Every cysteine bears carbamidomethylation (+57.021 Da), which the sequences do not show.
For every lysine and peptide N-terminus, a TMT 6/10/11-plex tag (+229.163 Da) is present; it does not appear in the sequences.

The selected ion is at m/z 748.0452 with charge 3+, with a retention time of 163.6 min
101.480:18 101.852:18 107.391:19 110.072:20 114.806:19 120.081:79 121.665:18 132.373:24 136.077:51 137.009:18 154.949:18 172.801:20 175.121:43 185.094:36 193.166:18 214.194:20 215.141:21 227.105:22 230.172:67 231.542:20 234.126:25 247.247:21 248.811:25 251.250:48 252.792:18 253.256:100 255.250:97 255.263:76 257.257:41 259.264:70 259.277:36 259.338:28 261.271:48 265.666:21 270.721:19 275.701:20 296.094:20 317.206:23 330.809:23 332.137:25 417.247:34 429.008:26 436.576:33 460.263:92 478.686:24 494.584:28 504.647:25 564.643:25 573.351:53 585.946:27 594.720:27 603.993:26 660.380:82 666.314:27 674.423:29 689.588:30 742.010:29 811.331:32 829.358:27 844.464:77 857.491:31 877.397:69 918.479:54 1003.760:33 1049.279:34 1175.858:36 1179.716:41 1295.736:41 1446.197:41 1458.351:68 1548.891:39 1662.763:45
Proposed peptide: TELSPSIFNFEESDLER - probable
Modifications: only the fixed ones; Formula: C96[13C]4H153N22[15N]O35; Calculated monoisotopic mass: 2241.1004 Da; Error: +6.0 ppm; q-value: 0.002; Protein's organism: Mytilus galloprovincialis; Neutral mass: 2241.114 Da
Fragment matches: 460.26 b2 | 660.38 b4 | 120.08 F immonium | 844.46 b6 | 877.40 y7 | 230.17 tag ion | 573.35 b3 | 175.12 y1 | 417.25 y3

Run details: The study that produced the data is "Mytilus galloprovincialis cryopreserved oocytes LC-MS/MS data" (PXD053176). The sample was prepared from Mytilus galloprovincialis. Sample conditions: material: oocytes; multiplexed conditions: seawater control, DMSO 1.5 M, ethylene glycol 1.5 M, each cryoprotectant with flash freezing or monitored slow freezing; fraction: 3. The digesting enzyme was trypsin. The instrument was LTQ Orbitrap Elite.